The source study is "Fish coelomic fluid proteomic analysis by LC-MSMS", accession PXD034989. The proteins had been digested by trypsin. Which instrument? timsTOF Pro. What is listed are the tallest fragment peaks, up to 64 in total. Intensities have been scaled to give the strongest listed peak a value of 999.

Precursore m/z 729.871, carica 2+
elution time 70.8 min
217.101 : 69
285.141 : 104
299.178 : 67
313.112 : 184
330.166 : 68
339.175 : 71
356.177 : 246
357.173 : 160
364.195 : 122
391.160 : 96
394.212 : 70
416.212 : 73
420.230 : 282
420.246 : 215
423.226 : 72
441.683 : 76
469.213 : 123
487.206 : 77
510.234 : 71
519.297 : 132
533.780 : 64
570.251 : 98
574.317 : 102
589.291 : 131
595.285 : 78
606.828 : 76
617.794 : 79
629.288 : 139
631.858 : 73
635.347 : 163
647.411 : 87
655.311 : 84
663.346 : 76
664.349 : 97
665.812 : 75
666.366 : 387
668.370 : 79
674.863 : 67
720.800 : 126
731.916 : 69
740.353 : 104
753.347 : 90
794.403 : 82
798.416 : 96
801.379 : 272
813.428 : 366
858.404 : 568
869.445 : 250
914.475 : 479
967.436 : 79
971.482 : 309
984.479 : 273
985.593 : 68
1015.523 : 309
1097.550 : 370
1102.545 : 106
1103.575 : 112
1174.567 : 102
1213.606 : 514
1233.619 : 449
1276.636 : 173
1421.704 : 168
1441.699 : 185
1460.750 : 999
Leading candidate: LDQSTTFFVC[Carbamidomethyl]LK
Probability: 99%
Elemental formula: C66H103N15O20S | Bonds covered: 7 of 11 | Precursor neutral mass: 1457.727 Da | Residues whose order the peaks leave open: L1-Q3, C10-K12
Labelled peaks: 357.17 -> b3, 394.21 -> int. FFV, 420.23 -> y3, 519.30 -> y4, 629.29 -> b6-17, 666.37 -> y5, 813.43 -> y6, 914.48 -> y7, 1015.52 -> y8, 1102.55 -> y9, 1213.61 -> y10-17